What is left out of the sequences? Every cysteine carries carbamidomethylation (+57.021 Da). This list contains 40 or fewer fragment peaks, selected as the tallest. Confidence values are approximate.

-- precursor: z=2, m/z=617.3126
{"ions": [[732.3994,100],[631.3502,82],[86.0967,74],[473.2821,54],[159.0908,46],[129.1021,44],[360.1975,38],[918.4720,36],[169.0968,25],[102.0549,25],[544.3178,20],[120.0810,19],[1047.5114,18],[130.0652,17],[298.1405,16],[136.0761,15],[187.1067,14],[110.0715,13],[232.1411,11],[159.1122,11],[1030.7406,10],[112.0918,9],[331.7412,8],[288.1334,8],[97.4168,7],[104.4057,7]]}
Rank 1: VSEWTSALGAGR (99%)
Molecular formula: C53H84N16O18; Explained intensity: 79%; Bond coverage: 8 of 11; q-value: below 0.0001; Stretches of unproven order: V1-S2, G9-A10, G11-R12
Peak identities: 86.0967 imm(L/I), 102.0549 imm(E), 159.0908 imm(W), 159.1122 a2, 169.0968 b2-H2O, 187.1067 b2, 232.1411 y2, 288.1334 int WT, 298.1405 b3-H2O, 360.1975 y4, 473.2821 y5, 544.3178 y6, 631.3502 y7, 732.3994 y8, 918.4720 y9, 1047.5114 y10

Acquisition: Source organism: Nitrososphaera viennensis EN76. Sample details: strain: EN76; material: cells; treatment: copper limitation (TETA chelator); time: 13 days; extract: TRIzol protein extract. The enzyme used for digestion was trypsin. MS used: Q Exactive Plus. Note that fragments of known charge are reported as if singly charged.